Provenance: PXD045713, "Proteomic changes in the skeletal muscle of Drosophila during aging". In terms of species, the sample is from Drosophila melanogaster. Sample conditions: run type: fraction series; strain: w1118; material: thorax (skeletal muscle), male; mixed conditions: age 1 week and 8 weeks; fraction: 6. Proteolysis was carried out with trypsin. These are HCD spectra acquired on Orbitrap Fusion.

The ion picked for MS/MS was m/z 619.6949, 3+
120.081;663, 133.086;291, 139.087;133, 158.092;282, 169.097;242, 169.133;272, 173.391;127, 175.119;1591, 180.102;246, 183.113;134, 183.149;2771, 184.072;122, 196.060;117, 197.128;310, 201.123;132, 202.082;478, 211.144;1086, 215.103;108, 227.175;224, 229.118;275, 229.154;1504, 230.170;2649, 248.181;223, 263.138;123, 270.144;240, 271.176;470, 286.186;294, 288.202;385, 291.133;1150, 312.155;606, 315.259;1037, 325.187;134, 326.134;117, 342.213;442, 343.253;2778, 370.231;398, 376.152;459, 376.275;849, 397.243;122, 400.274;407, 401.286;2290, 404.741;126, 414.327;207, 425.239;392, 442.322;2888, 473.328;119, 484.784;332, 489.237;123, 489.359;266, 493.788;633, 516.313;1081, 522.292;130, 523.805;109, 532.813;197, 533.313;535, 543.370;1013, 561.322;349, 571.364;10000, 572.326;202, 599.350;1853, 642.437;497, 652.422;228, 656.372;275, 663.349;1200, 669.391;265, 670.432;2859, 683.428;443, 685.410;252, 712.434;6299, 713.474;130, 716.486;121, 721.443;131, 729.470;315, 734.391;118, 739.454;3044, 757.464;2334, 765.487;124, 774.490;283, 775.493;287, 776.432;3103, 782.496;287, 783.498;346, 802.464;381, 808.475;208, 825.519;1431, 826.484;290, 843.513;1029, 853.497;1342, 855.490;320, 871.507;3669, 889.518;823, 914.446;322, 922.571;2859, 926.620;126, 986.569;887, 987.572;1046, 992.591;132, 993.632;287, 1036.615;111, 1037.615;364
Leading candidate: (tmt)-IVEVSNPIIM(ox)DLLR (confidence 99%)
Monoisotopic mass: 1856.0644 Da
Mass error: -0.8 ppm
Explained intensity: 80%
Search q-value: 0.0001
Organism: Drosophila melanogaster
Residues the ladder does not order: none
Assignments:
175.119 y1
288.202 y2
401.286 y3
516.313 y4
663.349 y5
776.432 y6
889.518 y7
986.569 y8
493.788 y8²⁺
343.253 b1
442.322 b2
571.364 b3
670.432 b4
757.464 b5
871.507 b6
158.092 y1-NH3
271.176 y2-NH3
599.350 y5-CH4SO
712.434 y6-CH4SO
825.519 y7-CH4SO
922.571 y8-CH4SO
484.784 y8-H2O²⁺
1036.615 y9-CH4SO
652.422 b4-H2O
739.454 b5-H2O
853.497 b6-H2O
315.259 a1
414.327 a2
543.370 a3
642.437 a4
729.470 a5
843.513 a6
183.149 internal PI-CO
184.072 internal SN-H2O
201.123 internal VE-CO
202.082 internal SN
211.144 internal PI
227.175 internal II
229.118 internal VE
325.187 internal NPI
376.152 internal IM(ox)D
489.237 internal IIM(ox)D
230.170 whole tag
987.572 y8 isotope